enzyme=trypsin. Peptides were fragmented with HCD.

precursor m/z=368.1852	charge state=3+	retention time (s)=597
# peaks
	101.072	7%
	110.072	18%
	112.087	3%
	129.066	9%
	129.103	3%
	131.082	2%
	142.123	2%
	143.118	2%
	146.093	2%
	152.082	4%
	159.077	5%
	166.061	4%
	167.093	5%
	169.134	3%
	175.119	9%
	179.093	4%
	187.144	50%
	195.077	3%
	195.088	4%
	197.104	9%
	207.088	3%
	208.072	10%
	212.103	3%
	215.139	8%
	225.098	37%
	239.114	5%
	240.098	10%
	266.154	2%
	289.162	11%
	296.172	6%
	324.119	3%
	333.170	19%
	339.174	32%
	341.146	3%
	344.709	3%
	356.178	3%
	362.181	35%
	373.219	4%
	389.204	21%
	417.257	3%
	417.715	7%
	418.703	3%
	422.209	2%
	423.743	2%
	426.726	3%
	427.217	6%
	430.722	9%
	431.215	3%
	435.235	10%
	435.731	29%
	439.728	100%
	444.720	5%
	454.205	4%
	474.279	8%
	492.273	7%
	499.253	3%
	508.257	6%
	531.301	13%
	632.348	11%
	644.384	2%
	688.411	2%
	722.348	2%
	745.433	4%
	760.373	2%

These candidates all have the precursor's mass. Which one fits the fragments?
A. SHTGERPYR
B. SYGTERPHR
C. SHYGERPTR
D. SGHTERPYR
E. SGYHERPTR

SHTGERPYR, option A.

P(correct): 99%
Fragment assignments:
ion	m/z
y1	175.119
y3	435.235
y4++	296.172
y6++	389.204
y7++	439.728
y8++	508.257
y8+++	339.174
b2	225.098
y6-NH3	760.373
y7-H2O++	430.722
y7-NH3++	431.215
y8-H2O++	499.253
b2-H2O	207.088
a2	197.104
precursor-H2O+++	362.181
internal TG-CO	131.082
internal TG	159.077
internal HT	239.114
imm. H	110.072
imm. R-NH3	112.087